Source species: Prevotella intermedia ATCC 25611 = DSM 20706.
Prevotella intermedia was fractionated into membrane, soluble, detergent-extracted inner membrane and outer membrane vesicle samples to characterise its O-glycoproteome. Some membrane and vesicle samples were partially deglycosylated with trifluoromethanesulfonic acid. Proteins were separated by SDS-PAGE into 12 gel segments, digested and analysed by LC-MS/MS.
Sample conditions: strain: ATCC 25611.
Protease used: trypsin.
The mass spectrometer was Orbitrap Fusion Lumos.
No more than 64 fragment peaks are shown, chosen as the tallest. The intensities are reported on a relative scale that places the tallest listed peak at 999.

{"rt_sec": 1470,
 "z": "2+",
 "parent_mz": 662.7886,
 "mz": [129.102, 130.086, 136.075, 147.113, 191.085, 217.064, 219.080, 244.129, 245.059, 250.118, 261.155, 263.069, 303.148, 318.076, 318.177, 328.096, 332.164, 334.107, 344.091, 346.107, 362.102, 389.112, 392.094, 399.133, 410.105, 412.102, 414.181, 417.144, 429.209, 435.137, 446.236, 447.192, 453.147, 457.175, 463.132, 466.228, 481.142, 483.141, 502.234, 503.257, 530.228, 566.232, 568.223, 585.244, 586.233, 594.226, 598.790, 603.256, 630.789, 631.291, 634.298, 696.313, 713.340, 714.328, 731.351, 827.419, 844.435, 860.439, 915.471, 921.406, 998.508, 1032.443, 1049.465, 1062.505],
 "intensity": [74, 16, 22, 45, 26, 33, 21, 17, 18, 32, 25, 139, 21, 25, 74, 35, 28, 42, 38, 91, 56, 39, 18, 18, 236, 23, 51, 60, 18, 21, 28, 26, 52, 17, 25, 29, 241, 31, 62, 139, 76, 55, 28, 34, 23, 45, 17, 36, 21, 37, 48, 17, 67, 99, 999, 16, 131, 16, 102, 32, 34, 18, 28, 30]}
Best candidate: M[Oxidation]DM[Oxidation]ALPMGQGNK (99%)
PTMs: oxidation on M1 and oxidation on M3
Monoisotopic mass: 1323.5621 Da
Explained intensity: 79%
Fragment assignments:
| m/z | ion |
|---|---|
| 147.113 | y1+ |
| 261.155 | y2+ |
| 318.177 | y3+ |
| 446.236 | y4+ |
| 503.257 | y5+ |
| 634.298 | y6+ |
| 731.351 | y7+ |
| 844.435 | y8+ |
| 915.471 | y9+ |
| 1062.505 | y10+ |
| 263.069 | b2+ |
| 410.105 | b3+ |
| 481.142 | b4+ |
| 594.226 | b5+ |
| 129.102 | y1-H2O+ |
| 130.086 | y1-NH3+ |
| 244.129 | y2-NH3+ |
| 429.209 | y4-NH3+ |
| 714.328 | y7-NH3+ |
| 998.508 | y10-CH4SO+ |
| 245.059 | b2-H2O+ |
| 346.107 | b3-CH4SO+ |
| 392.094 | b3-H2O+ |
| 417.144 | b4-CH4SO+ |
| 463.132 | b4-H2O+ |
| 530.228 | b5-CH4SO+ |
| 453.147 | a4+ |
| 566.232 | a5+ |
| 630.789 | precursor-CH4SO++ |
| 191.085 | int M[Oxidation]A-CO |
| 219.080 | int M[Oxidation]A |
| 332.164 | int M[Oxidation]AL |
| 334.107 | int DM[Oxidation]A |
| 414.181 | int PMGQ |
| 447.192 | int DM[Oxidation]AL |
| 585.244 | int PMGQGN |